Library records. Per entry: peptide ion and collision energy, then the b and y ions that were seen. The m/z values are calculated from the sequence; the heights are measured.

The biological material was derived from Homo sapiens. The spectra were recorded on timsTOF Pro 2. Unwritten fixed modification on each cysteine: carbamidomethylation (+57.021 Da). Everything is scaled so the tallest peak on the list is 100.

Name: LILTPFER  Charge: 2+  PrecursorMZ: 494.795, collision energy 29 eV
```text
227.175 <20> <b2>
304.162 <4> <y2>
340.259 <29> <b3>
451.230 <4> <y3>
548.283 <41> <y4>
649.330 <60> <y5>
762.414 <100> <y6>
875.499 <16> <y7>
```

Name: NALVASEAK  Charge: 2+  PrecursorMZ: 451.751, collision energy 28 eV
```text
299.171 <60> <b3>
434.225 <100> <y4>
505.262 <49> <y5>
556.309 <57> <b6>
604.330 <97> <y6>
717.414 <34> <y7>
756.389 <63> <b8>
```

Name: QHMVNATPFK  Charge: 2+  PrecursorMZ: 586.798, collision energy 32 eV
```text
294.181 <15> <y2>
391.234 <100> <y3>
492.282 <15> <y4>
496.234 <40> <b4>
563.319 <88> <y5>
677.362 <54> <y6>
776.430 <33> <y7>
907.471 <57> <y8>
```

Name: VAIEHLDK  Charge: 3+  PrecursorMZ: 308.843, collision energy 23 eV
```text
256.645 <49> <y4 2+>
262.140 <29> <y2>
375.224 <19> <y3>
512.283 <100> <y4>
641.325 <20> <y5>
754.409 <9> <y6>
```

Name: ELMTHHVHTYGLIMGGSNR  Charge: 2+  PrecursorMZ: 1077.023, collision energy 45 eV
```text
433.215 <39> <y4>
612.281 <41> <b5>
621.277 <41> <y6>
734.361 <41> <y7>
749.340 <100> <b6>
848.408 <81> <b7>
904.467 <22> <y9>
1067.530 <39> <y10>
```

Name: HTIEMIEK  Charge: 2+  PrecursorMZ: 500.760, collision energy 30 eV
```text
239.114 <65> <b2>
276.155 <92> <y2>
352.198 <63> <b3>
481.241 <67> <b4>
520.280 <88> <y4>
612.281 <70> <b5>
649.323 <38> <y5>
725.365 <53> <b6>
762.407 <100> <y6>
863.454 <42> <y7>
```

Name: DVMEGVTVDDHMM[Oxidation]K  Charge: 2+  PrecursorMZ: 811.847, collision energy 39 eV
```text
215.103 <69> <b2>
294.148 <100> <y2>
346.143 <80> <b3>
425.189 <84> <y3>
475.186 <79> <b4>
532.207 <95> <b5>
562.248 <39> <y4>
631.276 <87> <b6>
677.275 <16> <y5>
732.323 <39> <b7>
792.302 <16> <y6>
831.392 <21> <b8>
891.370 <80> <y7>
992.418 <36> <y8>
1091.486 <62> <y9>
1148.507 <18> <y10>
```

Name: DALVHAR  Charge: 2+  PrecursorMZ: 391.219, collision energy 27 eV
```text
246.156 <13> <y2>
300.155 <11> <b3>
383.215 <100> <y3>
482.283 <55> <y4>
595.367 <55> <y5>
666.405 <12> <y6>
```

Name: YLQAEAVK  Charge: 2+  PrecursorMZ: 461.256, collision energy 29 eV
```text
246.181 <3> <y2>
277.155 <6> <b2>
317.218 <27> <y3>
405.213 <9> <b3>
446.261 <21> <y4>
517.298 <46> <y5>
605.293 <7> <b5>
645.357 <100> <y6>
758.441 <33> <y7>
```

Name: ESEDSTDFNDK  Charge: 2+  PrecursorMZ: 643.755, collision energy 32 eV
```text
262.140 <80> <y2>
376.183 <39> <y3>
461.151 <51> <b4>
523.251 <55> <y4>
638.278 <100> <y5>
739.326 <35> <y6>
826.358 <39> <y7>
941.385 <29> <y8>
1070.427 <31> <y9>
```